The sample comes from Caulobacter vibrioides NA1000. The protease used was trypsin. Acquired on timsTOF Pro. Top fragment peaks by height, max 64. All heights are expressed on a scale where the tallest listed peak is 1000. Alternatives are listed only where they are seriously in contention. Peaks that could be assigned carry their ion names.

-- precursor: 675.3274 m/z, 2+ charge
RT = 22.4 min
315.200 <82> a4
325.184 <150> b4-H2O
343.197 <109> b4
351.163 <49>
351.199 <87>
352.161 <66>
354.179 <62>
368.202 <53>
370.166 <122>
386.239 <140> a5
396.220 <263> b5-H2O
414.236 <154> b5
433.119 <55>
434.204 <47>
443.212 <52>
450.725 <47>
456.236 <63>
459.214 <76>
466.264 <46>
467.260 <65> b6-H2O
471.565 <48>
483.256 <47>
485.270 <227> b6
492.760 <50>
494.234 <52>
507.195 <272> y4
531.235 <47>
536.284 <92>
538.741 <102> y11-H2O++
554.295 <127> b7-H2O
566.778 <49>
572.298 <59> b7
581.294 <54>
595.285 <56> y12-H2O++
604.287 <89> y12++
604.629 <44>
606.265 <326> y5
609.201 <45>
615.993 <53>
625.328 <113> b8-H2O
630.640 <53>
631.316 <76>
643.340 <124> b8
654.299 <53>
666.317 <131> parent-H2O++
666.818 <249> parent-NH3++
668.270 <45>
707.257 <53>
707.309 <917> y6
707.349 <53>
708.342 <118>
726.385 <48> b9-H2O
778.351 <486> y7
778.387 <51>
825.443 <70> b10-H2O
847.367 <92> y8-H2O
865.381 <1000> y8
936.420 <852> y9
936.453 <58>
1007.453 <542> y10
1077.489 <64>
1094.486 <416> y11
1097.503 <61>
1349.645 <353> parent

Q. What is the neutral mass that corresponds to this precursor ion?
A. The calculation (m/z − 1.00728) × 2 returns 1348.640 Da.

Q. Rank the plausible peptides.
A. AALSAASATVC[+57.0215]DGR
ID confidence: almost certain, 99%